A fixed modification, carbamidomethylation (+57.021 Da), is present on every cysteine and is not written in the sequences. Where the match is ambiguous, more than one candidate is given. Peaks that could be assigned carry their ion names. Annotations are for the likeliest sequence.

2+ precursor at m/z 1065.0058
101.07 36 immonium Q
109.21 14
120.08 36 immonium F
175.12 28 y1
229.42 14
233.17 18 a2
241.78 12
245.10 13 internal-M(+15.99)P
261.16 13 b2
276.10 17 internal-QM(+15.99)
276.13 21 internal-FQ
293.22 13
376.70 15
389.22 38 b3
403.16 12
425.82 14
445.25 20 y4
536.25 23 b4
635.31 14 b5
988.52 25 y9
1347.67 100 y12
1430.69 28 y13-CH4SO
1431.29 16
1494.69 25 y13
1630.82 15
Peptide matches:
  IFQM(+15.99)VM(+15.99)PFDEATLEAAQR 90%
Molecular formula: C93H145N23O30S2
Theoretical neutral mass: 2127.9969 Da
Error: +0.1 ppm
Bonds covered: 8 of 17
From protein: Branched-chain-amino-acid aminotransferase (ilvE, Q0KE61)
Species: Cupriavidus necator
Observed mass: 2127.997 Da
Stretches of unproven order: I1-F2, P7-D9, E10-E14, A15-Q17

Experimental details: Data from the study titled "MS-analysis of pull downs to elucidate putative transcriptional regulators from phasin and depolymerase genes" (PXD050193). The sample analysed here came from Cupriavidus necator H16. Conditions of this sample: strain: Re2058/pCB113 (derived from H16); material: promoter pull-down eluate from crude protein extract; medium: mineral salts medium with canola oil and urea; treatment: promoter DNA pull-down. The proteins had been digested by trypsin. Tandem mass spectra were obtained on Q Exactive HF. The peak lists were processed by MaxQuant, which moves fragments of known charge to their 1+ m/z.